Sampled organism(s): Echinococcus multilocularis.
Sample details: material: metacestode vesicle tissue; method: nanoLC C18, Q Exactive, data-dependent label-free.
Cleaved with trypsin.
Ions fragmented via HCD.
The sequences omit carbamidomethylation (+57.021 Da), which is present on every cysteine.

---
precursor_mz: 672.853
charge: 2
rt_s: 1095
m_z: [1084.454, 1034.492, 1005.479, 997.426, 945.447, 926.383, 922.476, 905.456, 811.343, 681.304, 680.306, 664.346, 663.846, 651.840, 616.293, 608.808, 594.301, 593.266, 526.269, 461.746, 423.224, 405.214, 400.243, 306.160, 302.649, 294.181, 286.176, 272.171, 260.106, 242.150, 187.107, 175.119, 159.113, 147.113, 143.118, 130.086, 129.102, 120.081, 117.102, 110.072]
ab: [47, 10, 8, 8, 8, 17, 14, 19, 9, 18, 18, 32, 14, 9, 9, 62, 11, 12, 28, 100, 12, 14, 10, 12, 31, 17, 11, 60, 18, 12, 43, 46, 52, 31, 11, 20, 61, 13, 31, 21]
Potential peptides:
#1 SRRPNPVDEFK, probable, 90%
Mods: none | Chemical formula: C58H93N19O18 | Explained intensity: 40% | Cleavages seen: 4 of 10 | Neutral mass: 1343.691 Da | Stretches of unproven order: S1-R3, P4-D8
Fragment assignments: y1 (147.113) | y2 (294.181) | y3 (423.224) | b3 (400.243) | b8 (922.476) | b8(2+) (461.746) | b9(2+) (526.269) | y1-H2O (129.102) | y1-NH3 (130.086) | y3-H2O (405.214) | b8-NH3 (905.456) | b9-NH3 (1034.492) | parent-H2O(2+) (663.846) | parent-NH3(2+) (664.346) | immonium F (120.081)